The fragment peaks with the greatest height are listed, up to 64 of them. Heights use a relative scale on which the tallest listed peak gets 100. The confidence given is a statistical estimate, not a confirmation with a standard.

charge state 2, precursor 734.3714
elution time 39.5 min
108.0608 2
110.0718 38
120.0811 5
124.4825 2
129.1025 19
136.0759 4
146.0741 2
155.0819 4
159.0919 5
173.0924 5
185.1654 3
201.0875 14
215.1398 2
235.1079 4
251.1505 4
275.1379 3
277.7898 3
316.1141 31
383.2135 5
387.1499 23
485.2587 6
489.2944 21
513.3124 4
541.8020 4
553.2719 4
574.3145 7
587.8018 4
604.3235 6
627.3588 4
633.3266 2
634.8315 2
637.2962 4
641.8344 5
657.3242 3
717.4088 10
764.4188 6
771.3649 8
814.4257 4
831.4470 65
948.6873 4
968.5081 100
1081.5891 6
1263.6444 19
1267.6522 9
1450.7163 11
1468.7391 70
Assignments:
489.2944,y(3) +RKW
604.3235,y(4) +D
717.4088,y(5) +L
831.4470,y(6) +N
968.5081,y(7) +H
1081.5891,y(8) +L
1267.6522,y(10) +DA
201.0875,b(2) +AE
316.1141,b(3) +D
387.1499,b(4) +A
637.2962,b(6) +LH
1263.6444,b(11)
814.4257,y(6)-NH3
173.0924,a(2)
251.1505,LH internal
513.3124,LDRK internal
110.0718,imm. H
159.0919,imm. W
Best hit: AEDALHNLDRKW [0.99]
Modifications: none
Molecular formula: C64H98N20O20
Calculated monoisotopic mass: 1466.7266 Da
Matched intensity: 65%
Source protein: Serine/arginine-rich splicing factor 10 (SRSF10, O75494)
Position in protein: 64-75

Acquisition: Organism of origin: Homo sapiens. Sample conditions: material: ovarian tumor tissue; clinical group: high-grade serous ovarian carcinoma; extract: MHC class I immunoprecipitated peptides (W6/32). Digestion enzyme: none used. Instrument: Q Exactive HF.